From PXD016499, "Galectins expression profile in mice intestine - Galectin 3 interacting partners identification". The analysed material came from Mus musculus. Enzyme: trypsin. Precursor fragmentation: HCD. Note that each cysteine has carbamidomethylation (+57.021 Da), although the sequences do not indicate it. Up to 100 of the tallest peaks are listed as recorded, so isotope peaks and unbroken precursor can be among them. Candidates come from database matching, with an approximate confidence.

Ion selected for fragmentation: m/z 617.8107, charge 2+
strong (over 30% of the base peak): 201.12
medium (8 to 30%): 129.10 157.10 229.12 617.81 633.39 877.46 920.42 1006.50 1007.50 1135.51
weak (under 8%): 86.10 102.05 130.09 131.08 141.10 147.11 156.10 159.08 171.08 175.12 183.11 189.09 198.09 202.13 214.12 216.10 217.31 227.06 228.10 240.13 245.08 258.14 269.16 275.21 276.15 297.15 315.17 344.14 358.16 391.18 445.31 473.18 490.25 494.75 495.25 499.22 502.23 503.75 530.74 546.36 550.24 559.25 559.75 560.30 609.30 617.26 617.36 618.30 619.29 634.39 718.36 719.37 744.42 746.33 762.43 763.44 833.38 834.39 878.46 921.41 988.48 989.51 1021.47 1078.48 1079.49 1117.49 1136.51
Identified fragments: 147.11 y1, 275.21 y2, 445.31 y4, 546.36 y5, 633.39 y6, 762.43 y7, 877.46 y8, 1006.50 y9, 503.75 y9^2, 560.30 y10^2, 229.12 b2, 358.16 b3, 473.18 b4, 129.10 y1-H2O, 130.09 y1-NH3, 744.42 y7-H2O, 494.75 y9-H2O^2, 201.12 a2, 609.30 precursor-NH3^2, 617.81 precursor^2, 131.08 internal-TG-CO, 159.08 internal-TG, 171.08 internal-ST-H2O, 189.09 internal-ST, 227.06 internal-ED-H2O, 245.08 internal-ED, 86.10 L/I immonium, 102.05 E immonium, 202.13 a2 13C, 495.25 y9-H2O^2 13C, 634.39 y6 13C, 763.44 y7 13C, 878.46 y8 13C, 1007.50 y9 13C
Interpretation: DIEDESTGLKK
Confidence in the match: 99%
Not ruled out: none in contention
Theoretical neutral mass: 1233.6089 Da
Share of listed intensity explained: 64%
Backbone bonds with an ion: 9 of 10
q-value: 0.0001
Neutral mass: 1233.607 Da